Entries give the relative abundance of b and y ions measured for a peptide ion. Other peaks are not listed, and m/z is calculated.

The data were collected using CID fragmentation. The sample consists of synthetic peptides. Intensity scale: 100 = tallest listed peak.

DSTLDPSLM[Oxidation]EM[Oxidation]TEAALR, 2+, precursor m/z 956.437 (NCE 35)
288.203 | 2 (y(2))
304.114 | 1 (b(3))
359.240 | 3 (y(3))
417.198 | 2 (b(4))
430.277 | 4 (y(4))
532.225 | 12 (b(5))
542.244 | 1 (y(9)++)
559.320 | 4 (y(5))
629.278 | 2 (b(6))
642.302 | 1 (y(11)++)
660.367 | 7 (y(6))
690.828 | 100 (y(12)++)
716.310 | 6 (b(7))
748.342 | 24 (y(13)++)
804.884 | 13 (y(14)++)
807.403 | 7 (y(7))
829.394 | 7 (b(8))
855.408 | 10 (y(15)++)
898.924 | 3 (y(16)++)
936.445 | 9 (y(8))
976.429 | 3 (b(9))
1083.481 | 15 (y(9))
1105.472 | 2 (b(10))
1196.565 | 5 (y(10))
1252.507 | 2 (b(11))
1283.597 | 4 (y(11))
1353.555 | 2 (b(12))
1380.650 | 60 (y(12))
1482.597 | 4 (b(13))
1495.677 | 17 (y(13))
1553.635 | 5 (b(14))
1608.761 | 1 (y(14))
1624.672 | 4 (b(15))
1709.808 | 1 (y(15))
1737.756 | 4 (b(16))

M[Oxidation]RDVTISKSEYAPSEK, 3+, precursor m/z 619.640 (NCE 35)
182.097 | 1 (y(3)++)
230.624 | 1 (y(4)++)
266.142 | 1 (y(5)++)
276.155 | 4 (y(2))
304.144 | 1 (b(2))
310.147 | 1 (b(5)++)
347.674 | 1 (y(6)++)
363.187 | 4 (y(3))
366.689 | 1 (b(6)++)
410.205 | 3 (b(7)++)
412.195 | 1 (y(7)++)
419.171 | 8 (b(3))
455.711 | 3 (y(8)++)
460.240 | 34 (y(4))
474.253 | 3 (b(8)++)
517.769 | 9 (b(9)++)
518.239 | 15 (b(4))
519.759 | 14 (y(9)++)
531.277 | 21 (y(5))
563.275 | 10 (y(10)++)
582.290 | 21 (b(10)++)
619.287 | 1 (b(5))
619.817 | 1 (y(11)++)
663.822 | 6 (b(11)++)
670.341 | 3 (y(12)++)
694.341 | 46 (y(6))
699.340 | 12 (b(12)++)
719.875 | 13 (y(13)++)
732.371 | 68 (b(6))
747.867 | 3 (b(13)++)
777.388 | 4 (y(14)++)
791.383 | 5 (b(14)++)
819.403 | 49 (b(7))
823.383 | 32 (y(7))
910.415 | 100 (y(8))
947.498 | 13 (b(8))
1034.530 | 1 (b(9))
1038.510 | 6 (y(9))
1125.542 | 5 (y(10))
1163.573 | 1 (b(10))
1238.626 | 1 (y(11))
1326.636 | 1 (b(11))
1397.673 | 1 (b(12))
1438.742 | 1 (y(13))

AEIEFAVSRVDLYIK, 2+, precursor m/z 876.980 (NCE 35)
260.197 | 8 (y(2))
314.171 | 3 (b(3))
423.260 | 14 (y(3))
443.214 | 5 (b(4))
453.774 | 1 (y(7)++)
502.264 | 4 (b(9)++)
536.344 | 63 (y(4))
551.798 | 2 (b(10)++)
582.343 | 3 (y(10)++)
590.282 | 3 (b(5))
609.312 | 4 (b(11)++)
651.371 | 13 (y(5))
655.877 | 26 (y(11)++)
661.319 | 7 (b(6))
665.854 | 11 (b(12)++)
720.398 | 9 (y(12)++)
747.385 | 9 (b(13)++)
750.440 | 8 (y(6))
760.388 | 8 (b(7))
776.940 | 25 (y(13)++)
841.462 | 7 (y(14)++)
847.420 | 11 (b(8))
906.541 | 8 (y(7))
993.573 | 19 (y(8))
1003.521 | 13 (b(9))
1092.641 | 14 (y(9))
1102.589 | 14 (b(10))
1163.678 | 19 (y(10))
1217.616 | 100 (b(11))
1310.747 | 10 (y(11))
1330.700 | 42 (b(12))
1439.789 | 5 (y(12))
1493.763 | 57 (b(13))
1552.873 | 2 (y(13))
1606.848 | 32 (b(14))

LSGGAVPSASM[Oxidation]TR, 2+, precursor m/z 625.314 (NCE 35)
175.119 | 1 (y(1))
201.123 | 1 (b(2))
258.145 | 3 (b(3))
276.167 | 4 (y(2))
315.166 | 1 (b(4))
383.182 | 1 (y(7)++)
386.203 | 3 (b(5))
423.202 | 1 (y(3))
432.716 | 1 (y(8)++)
468.234 | 5 (y(9)++)
485.272 | 25 (b(6))
510.234 | 3 (y(4))
525.256 | 4 (y(11)++)
568.772 | 3 (y(12)++)
581.271 | 2 (y(5))
582.325 | 2 (b(7))
668.303 | 1 (y(6))
669.357 | 1 (b(8))
740.394 | 1 (b(9))
765.356 | 100 (y(7))
827.426 | 1 (b(10))
864.424 | 10 (y(8))
935.461 | 1 (y(9))
974.461 | 1 (b(11))
992.483 | 1 (y(10))
1049.504 | 2 (y(11))
1075.509 | 1 (b(12))
1136.536 | 1 (y(12))

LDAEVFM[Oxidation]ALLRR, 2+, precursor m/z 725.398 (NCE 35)
229.118 | 1 (b(2))
300.155 | 2 (b(3))
331.220 | 1 (y(2))
388.234 | 1 (y(6)++)
429.198 | 2 (b(4))
444.304 | 1 (y(3))
511.302 | 8 (y(8)++)
528.266 | 2 (b(5))
557.388 | 1 (y(4))
575.824 | 1 (y(9)++)
611.342 | 100 (y(10)++)
628.425 | 2 (y(5))
638.342 | 1 (b(11)++)
668.856 | 1 (y(11)++)
675.335 | 2 (b(6))
775.461 | 1 (y(6))
822.370 | 1 (b(7))
893.407 | 1 (b(8))
922.529 | 1 (y(7))
1006.491 | 1 (b(9))
1021.598 | 1 (y(8))
1119.575 | 1 (b(10))
1275.677 | 6 (b(11))

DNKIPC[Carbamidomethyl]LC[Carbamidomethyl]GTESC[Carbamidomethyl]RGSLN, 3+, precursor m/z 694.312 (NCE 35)
230.077 | 1 (b(2))
236.132 | 1 (b(4)++)
246.145 | 3 (y(2))
273.653 | 1 (y(5)++)
333.177 | 1 (y(3))
358.172 | 9 (b(3))
364.673 | 1 (b(6)++)
390.198 | 2 (y(4))
397.185 | 2 (y(7)++)
421.215 | 1 (b(7)++)
471.256 | 35 (b(4))
501.231 | 3 (b(8)++)
512.230 | 1 (y(9)++)
529.742 | 1 (b(9)++)
540.741 | 4 (y(10)++)
546.299 | 3 (y(5))
568.309 | 2 (b(5))
580.265 | 7 (b(10)++)
620.756 | 11 (y(11)++)
644.787 | 16 (b(11)++)
677.298 | 14 (y(12)++)
688.303 | 1 (b(12)++)
706.330 | 5 (y(6))
728.340 | 3 (b(6))
757.313 | 2 (y(13)++)
768.318 | 2 (b(13)++)
793.362 | 12 (y(7))
805.840 | 100 (y(14)++)
841.424 | 12 (b(7))
846.369 | 8 (b(14)++)
862.382 | 11 (y(15)++)
874.879 | 5 (b(15)++)
918.395 | 25 (b(16)++)
922.405 | 6 (y(8))
926.429 | 7 (y(16)++)
974.937 | 70 (b(17)++)
983.451 | 1 (y(17)++)
1001.454 | 2 (b(8))
1023.452 | 2 (y(9))
1058.476 | 2 (b(9))
1080.474 | 4 (y(10))
1159.523 | 1 (b(10))
1240.505 | 2 (y(11))
1288.566 | 1 (b(11))
1353.589 | 1 (y(12))
1375.598 | 1 (b(12))
1513.619 | 1 (y(13))

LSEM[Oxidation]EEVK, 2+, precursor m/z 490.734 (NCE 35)
147.113 | 8 (y(1))
201.123 | 29 (b(2))
246.181 | 28 (y(2))
326.155 | 1 (y(5)++)
330.166 | 3 (b(3))
375.224 | 14 (y(3))
390.676 | 25 (y(6)++)
434.192 | 30 (y(7)++)
477.201 | 9 (b(4))
504.266 | 14 (y(4))
606.244 | 7 (b(5))
651.302 | 30 (y(5))
735.287 | 19 (b(6))
780.344 | 100 (y(6))
834.355 | 29 (b(7))
867.376 | 72 (y(7))

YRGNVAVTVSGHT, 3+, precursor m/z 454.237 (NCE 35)
129.066 | 1 (y(2)++)
189.100 | 1 (b(3)++)
201.093 | 7 (y(4)++)
246.122 | 2 (b(4)++)
250.627 | 5 (y(5)++)
257.124 | 3 (y(2))
295.656 | 2 (b(5)++)
301.151 | 27 (y(6)++)
314.146 | 43 (y(3))
320.172 | 2 (b(2))
331.174 | 34 (b(6)++)
350.685 | 26 (y(7)++)
377.193 | 4 (b(3))
380.709 | 73 (b(7)++)
386.203 | 4 (y(8)++)
401.178 | 100 (y(4))
431.233 | 59 (b(8)++)
435.738 | 3 (y(9)++)
480.767 | 50 (b(9)++)
491.236 | 1 (b(4))
492.759 | 1 (y(10)++)
500.246 | 35 (y(5))
521.270 | 1 (y(11)++)
524.283 | 60 (b(10)++)
552.793 | 2 (b(11)++)
590.305 | 9 (b(5))
599.320 | 1 (y(12)++)
601.294 | 55 (y(6))
621.323 | 21 (b(12)++)
661.342 | 23 (b(6))
700.362 | 25 (y(7))
760.410 | 19 (b(7))
771.400 | 1 (y(8))
861.458 | 5 (b(8))
960.526 | 1 (b(9))

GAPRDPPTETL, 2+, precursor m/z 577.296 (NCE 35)
226.119 | 1 (b(3))
233.150 | 12 (y(2))
249.127 | 1 (b(5)++)
346.180 | 1 (b(7)++)
362.192 | 2 (y(3))
382.220 | 7 (b(4))
396.704 | 1 (b(8)++)
461.225 | 7 (b(9)++)
463.240 | 1 (y(4))
464.740 | 1 (y(8)++)
497.247 | 45 (b(5))
511.749 | 80 (b(10)++)
513.267 | 100 (y(9)++)
560.293 | 5 (y(5))
594.299 | 4 (b(6))
657.345 | 34 (y(6))
691.352 | 1 (b(7))
772.372 | 5 (y(7))
792.400 | 7 (b(8))
921.442 | 26 (b(9))
928.473 | 1 (y(8))
1022.490 | 2 (b(10))
1025.526 | 4 (y(9))

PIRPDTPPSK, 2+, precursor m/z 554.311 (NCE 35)
211.144 | 1 (b(2))
234.145 | 1 (y(2))
265.153 | 1 (y(5)++)
290.166 | 1 (b(5)++)
322.666 | 1 (y(6)++)
331.198 | 8 (y(3))
340.690 | 1 (b(6)++)
367.245 | 11 (b(3))
371.193 | 1 (y(7)++)
389.216 | 4 (b(7)++)
428.250 | 21 (y(4))
437.743 | 6 (b(8)++)
449.243 | 1 (y(8)++)
464.298 | 2 (b(4))
481.259 | 6 (b(9)++)
505.785 | 5 (y(9)++)
529.298 | 78 (y(5))
579.325 | 100 (b(5))
644.325 | 1 (y(6))
680.373 | 20 (b(6))
741.378 | 8 (y(7))
777.425 | 2 (b(7))
874.478 | 2 (b(8))
897.479 | 2 (y(8))
961.510 | 12 (b(9))
1010.563 | 2 (y(9))

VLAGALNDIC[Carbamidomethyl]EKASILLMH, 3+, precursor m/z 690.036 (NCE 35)
213.160 | 12 (b(2))
257.146 | 1 (y(4)++)
284.197 | 7 (b(3))
287.117 | 4 (y(2))
341.218 | 3 (b(4))
357.204 | 1 (y(6)++)
400.201 | 5 (y(3))
412.255 | 12 (b(5))
456.770 | 2 (y(8)++)
513.285 | 9 (y(4))
521.292 | 2 (y(9)++)
525.340 | 13 (b(6))
601.307 | 12 (y(10)++)
626.369 | 9 (y(5))
639.382 | 6 (b(7))
657.849 | 22 (y(11)++)
678.353 | 8 (b(13)++)
713.401 | 11 (y(6))
715.363 | 11 (y(12)++)
754.409 | 3 (b(8))
772.384 | 54 (y(13)++)
778.411 | 3 (b(15)++)
784.439 | 4 (y(7))
828.926 | 75 (y(14)++)
834.953 | 3 (b(16)++)
867.493 | 4 (b(9))
891.495 | 3 (b(17)++)
892.955 | 100 (y(16)++)
912.534 | 3 (y(8))
957.015 | 2 (b(18)++)
985.016 | 11 (y(18)++)
1027.524 | 1 (b(10))
1041.576 | 1 (y(9))
1156.567 | 2 (b(11))
1201.607 | 1 (y(10))
1284.662 | 1 (b(12))
1314.691 | 1 (y(11))
1355.699 | 1 (b(13))
1429.718 | 1 (y(12))
1442.731 | 1 (b(14))
1656.845 | 1 (y(14))

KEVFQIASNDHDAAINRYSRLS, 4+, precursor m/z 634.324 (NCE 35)
219.134 | 4 (y(2))
258.145 | 6 (b(2))
261.149 | 1 (y(6)+++)
299.163 | 1 (y(7)+++)
313.169 | 1 (y(5)++)
357.213 | 5 (b(3))
373.216 | 2 (b(6)++)
375.235 | 5 (y(3))
384.216 | 2 (y(10)+++)
391.219 | 1 (y(6)++)
408.734 | 1 (b(7)++)
422.558 | 1 (y(11)+++)
448.241 | 2 (y(7)++)
452.250 | 1 (b(8)++)
462.221 | 3 (b(12)+++)
462.267 | 3 (y(4))
468.244 | 42 (y(12)+++)
485.900 | 7 (b(13)+++)
504.282 | 8 (b(4))
506.587 | 8 (y(13)+++)
509.272 | 1 (b(9)++)
540.301 | 5 (y(9)++)
544.601 | 8 (y(14)+++)
547.274 | 6 (b(15)+++)
566.785 | 4 (b(10)++)
573.612 | 35 (y(15)+++)
575.820 | 55 (y(10)++)
585.288 | 5 (b(16)+++)
597.291 | 41 (y(16)+++)
625.330 | 71 (y(5))
677.672 | 4 (y(18)+++)
691.676 | 1 (b(18)+++)
692.828 | 11 (b(12)++)
701.863 | 46 (y(12)++)
720.687 | 8 (b(19)+++)
728.347 | 10 (b(13)++)
745.424 | 14 (b(6))
759.717 | 76 (y(20)+++)
763.865 | 4 (b(14)++)
781.432 | 1 (y(6))
802.731 | 79 (y(21)+++)
810.416 | 2 (b(21)+++)
816.398 | 27 (y(14)++)
816.461 | 27 (b(7))
859.914 | 79 (y(15)++)
895.432 | 100 (y(16)++)
895.474 | 100 (y(7))
903.493 | 2 (b(8))
951.974 | 59 (y(17)++)
955.479 | 1 (b(17)++)
1008.559 | 5 (y(8))
1017.536 | 7 (b(9))
1037.011 | 1 (b(18)++)
1080.527 | 1 (b(19)++)
1089.538 | 8 (y(19)++)
1132.563 | 6 (b(10))
1150.633 | 4 (y(10))
1265.660 | 1 (y(11))
1269.622 | 1 (b(11))
1402.719 | 1 (y(12))

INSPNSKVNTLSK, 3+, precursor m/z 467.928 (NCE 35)
147.113 | 1 (y(1))
174.118 | 1 (y(3)++)
224.642 | 1 (y(4)++)
228.134 | 13 (b(2))
234.145 | 1 (y(2))
281.663 | 1 (y(5)++)
315.166 | 2 (b(3))
331.198 | 2 (y(6)++)
347.229 | 1 (y(3))
371.198 | 1 (b(7)++)
395.245 | 1 (y(7)++)
412.219 | 2 (b(4))
448.277 | 1 (y(4))
495.783 | 1 (y(9)++)
526.262 | 1 (b(5))
544.309 | 19 (y(10)++)
562.320 | 2 (y(5))
584.820 | 1 (b(11)++)
587.825 | 100 (y(11)++)
613.294 | 1 (b(6))
628.336 | 1 (b(12)++)
644.846 | 45 (y(12)++)
661.388 | 1 (y(6))
741.389 | 1 (b(7))
789.483 | 1 (y(7))
876.515 | 1 (y(8))
1055.548 | 1 (b(10))

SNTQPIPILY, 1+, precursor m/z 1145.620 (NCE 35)
408.249 | 1 (y(3))
431.188 | 3 (b(4))
505.302 | 71 (y(4))
528.241 | 2 (b(5))
618.386 | 2 (y(5))
641.325 | 62 (b(6))
715.439 | 88 (y(6))
738.378 | 3 (b(7))
843.497 | 5 (y(7))
851.462 | 48 (b(8))
944.545 | 8 (y(8))
964.546 | 100 (b(9))
1058.588 | 1 (y(9))